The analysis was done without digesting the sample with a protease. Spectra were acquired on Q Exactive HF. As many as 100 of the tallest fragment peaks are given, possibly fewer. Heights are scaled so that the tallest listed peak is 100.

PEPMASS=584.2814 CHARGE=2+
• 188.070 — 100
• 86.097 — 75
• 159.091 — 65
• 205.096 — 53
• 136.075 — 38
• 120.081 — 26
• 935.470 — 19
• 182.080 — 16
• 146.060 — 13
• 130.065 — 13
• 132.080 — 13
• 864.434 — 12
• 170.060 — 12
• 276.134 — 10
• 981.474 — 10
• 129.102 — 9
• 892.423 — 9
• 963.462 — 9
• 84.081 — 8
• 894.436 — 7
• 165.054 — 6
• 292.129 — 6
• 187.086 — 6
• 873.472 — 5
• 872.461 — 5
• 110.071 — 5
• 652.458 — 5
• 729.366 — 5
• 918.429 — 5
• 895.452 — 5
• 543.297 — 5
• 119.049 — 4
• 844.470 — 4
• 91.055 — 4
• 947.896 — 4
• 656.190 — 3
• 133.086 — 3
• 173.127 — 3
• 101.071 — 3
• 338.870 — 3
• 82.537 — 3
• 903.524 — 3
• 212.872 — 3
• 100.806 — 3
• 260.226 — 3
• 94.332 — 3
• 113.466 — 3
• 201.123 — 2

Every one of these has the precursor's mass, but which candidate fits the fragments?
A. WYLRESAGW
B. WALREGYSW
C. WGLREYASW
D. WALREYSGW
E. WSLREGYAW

WSLREGYAW, labeled E.

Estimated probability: 0.99
Ion assignments:
86.097 imm L/I
159.091 imm W
205.096 y1
136.075 imm Y
935.470 a8
864.434 a7
276.134 y2
981.474 y8
892.423 b7
963.462 b8
894.436 y7
292.129 GYA internal
187.086 y1-H2O
729.366 b6
543.297 b4
173.127 SL-CO internal
201.123 SL internal